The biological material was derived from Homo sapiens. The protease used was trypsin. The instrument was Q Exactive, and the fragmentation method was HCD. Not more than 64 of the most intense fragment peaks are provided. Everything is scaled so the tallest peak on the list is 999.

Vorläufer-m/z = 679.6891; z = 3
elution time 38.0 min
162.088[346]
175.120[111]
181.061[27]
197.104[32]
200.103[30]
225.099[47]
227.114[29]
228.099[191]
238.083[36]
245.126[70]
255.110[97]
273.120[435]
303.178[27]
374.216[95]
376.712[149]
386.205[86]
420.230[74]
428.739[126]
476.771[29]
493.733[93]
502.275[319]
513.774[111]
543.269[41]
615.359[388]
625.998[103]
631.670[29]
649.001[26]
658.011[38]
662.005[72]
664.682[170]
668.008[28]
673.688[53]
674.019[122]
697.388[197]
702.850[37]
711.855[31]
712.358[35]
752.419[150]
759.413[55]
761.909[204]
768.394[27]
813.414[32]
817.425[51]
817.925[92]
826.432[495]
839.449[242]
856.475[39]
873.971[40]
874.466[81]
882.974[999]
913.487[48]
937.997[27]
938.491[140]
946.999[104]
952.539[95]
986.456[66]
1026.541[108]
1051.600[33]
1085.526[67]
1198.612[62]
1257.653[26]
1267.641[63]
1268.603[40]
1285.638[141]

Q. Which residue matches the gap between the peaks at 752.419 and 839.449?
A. Observed difference: 87.030. Matching residue: serine (S). Residue mass: 87.032.

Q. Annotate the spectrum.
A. 175.120 is y1 +R, 303.178 is y2 +Q, 374.216 is y3 +A, 502.275 is y4 +Q, 615.359 is y5 +L, 752.419 is y6 +H, 376.712 is y6^2+, 839.449 is y7 +S, 420.230 is y7^2+, 952.539 is y8 +L, 476.771 is y8^2+, 1051.600 is y9 +V, 697.388 is y12^2+ +GRE, 761.909 is y13^2+ +E, 826.432 is y14^2+ +E, 882.974 is y15^2+ +L, 946.999 is y16^2+ +Q, 631.670 is y16^3+, 273.120 is b2 +[+57.0215]-SQ, 386.205 is b3 +L, 986.456 is b8, 493.733 is b8^2+, 1085.526 is b9 +V, 543.269 is b9^2+, 1198.612 is b10 +L, 1285.638 is b11 +S, 711.855 is b12^2+ +H, 768.394 is b13^2+ +L, 817.425 is y14-18^2+, 817.925 is y14-17^2+, 873.971 is y15-18^2+, 874.466 is y15-17^2+, 937.997 is y16-18^2+, 938.491 is y16-17^2+, 255.110 is b2-18, 1267.641 is b11-18, 702.850 is b12-18^2+, 245.126 is a2, 1257.653 is a11, 673.688 is p-18^3+, 674.019 is p-17^3+, 197.104 is int SH-28, 200.103 is int QA, 225.099 is int SH, 712.358 is b12^2+ isotope

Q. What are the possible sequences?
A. [+57.0215]-SQLEEGREVLSHLQAQR 85%; or something else 15%